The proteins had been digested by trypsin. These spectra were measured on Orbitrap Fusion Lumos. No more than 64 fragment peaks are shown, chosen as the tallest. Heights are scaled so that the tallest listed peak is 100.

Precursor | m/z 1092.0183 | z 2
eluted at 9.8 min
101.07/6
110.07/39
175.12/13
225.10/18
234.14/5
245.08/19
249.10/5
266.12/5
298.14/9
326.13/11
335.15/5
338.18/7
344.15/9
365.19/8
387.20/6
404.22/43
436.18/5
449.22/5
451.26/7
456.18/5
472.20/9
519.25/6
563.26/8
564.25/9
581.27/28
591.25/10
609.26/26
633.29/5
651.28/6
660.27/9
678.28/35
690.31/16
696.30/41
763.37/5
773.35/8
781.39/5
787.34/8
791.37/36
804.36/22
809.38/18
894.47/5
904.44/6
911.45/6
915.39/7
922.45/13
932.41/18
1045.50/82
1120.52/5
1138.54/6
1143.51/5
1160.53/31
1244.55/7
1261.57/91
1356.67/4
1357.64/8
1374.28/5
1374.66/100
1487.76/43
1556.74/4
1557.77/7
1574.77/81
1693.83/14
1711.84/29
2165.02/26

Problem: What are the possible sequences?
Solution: EDVQHSIITDLQNGNDQTR - 99%

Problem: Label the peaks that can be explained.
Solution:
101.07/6 [imm. Q]
110.07/39 [imm. H]
175.12/13 [y1]
225.10/18 [int(HS)]
234.14/5 [unassigned]
245.08/19 [b2]
249.10/5 [unassigned]
266.12/5 [int(QH)]
298.14/9 [unassigned]
326.13/11 [b3-18]
335.15/5 [unassigned]
338.18/7 [int(HSI)]
344.15/9 [b3]
365.19/8 [unassigned]
387.20/6 [y3-17]
404.22/43 [y3]
436.18/5 [unassigned]
449.22/5 [unassigned]
451.26/7 [int(HSII)]
456.18/5 [unassigned]
472.20/9 [b4]
519.25/6 [y4]
563.26/8 [unassigned]
564.25/9 [unassigned]
581.27/28 [a5]
591.25/10 [b5-18]
609.26/26 [b5]
633.29/5 [y5]
651.28/6 [unassigned]
660.27/9 [unassigned]
678.28/35 [b6-18]
690.31/16 [y6]
696.30/41 [b6]
763.37/5 [unassigned]
773.35/8 [unassigned]
781.39/5 [a7]
787.34/8 [y7-17]
791.37/36 [b7-18]
804.36/22 [y7]
809.38/18 [b7]
894.47/5 [a8]
904.44/6 [unassigned]
911.45/6 [y16-18^2]
915.39/7 [y8-17]
922.45/13 [b8]
932.41/18 [y8]
1045.50/82 [y9]
1120.52/5 [b10-18]
1138.54/6 [b10]
1143.51/5 [y10-17]
1160.53/31 [y10]
1244.55/7 [y11-17]
1261.57/91 [y11]
1356.67/4 [unassigned]
1357.64/8 [y12-17]
1374.28/5 [unassigned]
1374.66/100 [y12]
1487.76/43 [y13]
1556.74/4 [y14-18]
1557.77/7 [y14-17]
1574.77/81 [y14]
1693.83/14 [y15-18]
1711.84/29 [y15]
2165.02/26 [unassigned]

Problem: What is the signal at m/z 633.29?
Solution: That's y5 at m/z 633.29, in other words the last 5 residues (NDQTR), charge 1+.